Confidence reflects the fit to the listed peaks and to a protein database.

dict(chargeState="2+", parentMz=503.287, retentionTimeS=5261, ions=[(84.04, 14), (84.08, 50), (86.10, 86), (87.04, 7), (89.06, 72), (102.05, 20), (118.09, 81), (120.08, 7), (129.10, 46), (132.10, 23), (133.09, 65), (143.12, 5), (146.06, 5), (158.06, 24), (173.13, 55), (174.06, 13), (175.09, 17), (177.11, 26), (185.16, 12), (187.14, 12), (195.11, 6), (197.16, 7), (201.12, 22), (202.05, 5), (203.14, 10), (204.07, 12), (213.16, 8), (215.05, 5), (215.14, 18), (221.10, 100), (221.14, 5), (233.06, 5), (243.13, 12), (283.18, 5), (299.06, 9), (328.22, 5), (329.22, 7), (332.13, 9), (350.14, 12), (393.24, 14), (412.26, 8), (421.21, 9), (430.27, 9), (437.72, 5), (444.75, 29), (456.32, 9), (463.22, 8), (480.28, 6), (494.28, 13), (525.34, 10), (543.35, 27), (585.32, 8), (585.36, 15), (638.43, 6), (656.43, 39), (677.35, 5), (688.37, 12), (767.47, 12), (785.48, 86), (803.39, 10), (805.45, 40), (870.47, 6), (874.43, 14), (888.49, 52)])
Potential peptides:
- SLKTLLECV - 0.99
Mods: none
Formula: C44H80N10O14S
Explained intensity: 66%
Bond coverage: 7 of 8
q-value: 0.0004
Protein's organism: Homo sapiens
Residues the ladder does not order: S1-L2
Peak labels: 118.09 = y1+, 221.10 = y2+, 350.14 = y3+, 463.22 = y4+, 677.35 = y6+, 805.45 = y7+, 201.12 = b2+, 329.22 = b3+, 430.27 = b4+, 543.35 = b5+, 656.43 = b6+, 785.48 = b7+, 393.24 = b7++, 888.49 = b8+, 444.75 = b8++, 332.13 = y3-H2O+, 412.26 = b4-H2O+, 525.34 = b5-H2O+, 638.43 = b6-H2O+, 767.47 = b7-H2O+, 870.47 = b8-H2O+, 173.13 = a2+, 494.28 = precursor-H2O++, 187.14 = TL-CO internal, 215.05 = EC-H2O internal, 215.14 = TL internal, 233.06 = EC internal, 243.13 = LE internal, 328.22 = TLL internal, 456.32 = LKTL internal, 84.04 = imm E-H2O, 84.08 = imm K-NH3, 86.10 = imm L/I, 102.05 = imm E

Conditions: The sample under study is from Homo sapiens. Experimental condition: run type: fraction series; strain: SK-N-MC expressing HLA-A*02:01; material: cells; health: Ewing sarcoma; treatment: interferon gamma; dose: 100 IU/mL; time: 24 h; extract: HLA class I peptides (bb7.2 immunoprecipitation); fraction: 10. The analysis was done without digesting the sample with a protease. Acquisition: HCD on Orbitrap Fusion.